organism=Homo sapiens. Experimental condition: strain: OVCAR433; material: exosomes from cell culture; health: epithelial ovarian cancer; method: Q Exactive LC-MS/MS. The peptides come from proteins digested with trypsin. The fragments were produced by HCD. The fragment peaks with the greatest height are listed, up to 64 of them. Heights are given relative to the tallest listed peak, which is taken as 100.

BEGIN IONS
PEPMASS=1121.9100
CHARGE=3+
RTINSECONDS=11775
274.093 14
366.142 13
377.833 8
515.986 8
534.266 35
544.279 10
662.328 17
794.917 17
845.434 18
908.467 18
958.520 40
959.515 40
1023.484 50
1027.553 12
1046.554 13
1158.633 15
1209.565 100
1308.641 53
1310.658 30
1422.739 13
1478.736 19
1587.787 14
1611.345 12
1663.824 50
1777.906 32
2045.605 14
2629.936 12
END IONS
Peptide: KQDATSTIISITN[+0.9840]NVIGQGLVWDFVQSNWK
Probability: 45%
Runners-up: KQDATSTIISITNN[+0.9840]VIGQGLVWDFVQSNWK (confidence 40%); something else (confidence 15%)
Protein: Aminopeptidase N (ANPEP, P15144)
Marked peaks (best match):
mz,ion
534.266,y4
544.279,b5
662.328,y5
845.434,b8
908.467,y7
958.520,b9
959.515,b9 M+1
1023.484,y8
1027.553,b10-H2O
1158.633,b11
1209.565,y9
1308.641,y10
1478.736,y12
1663.824,y14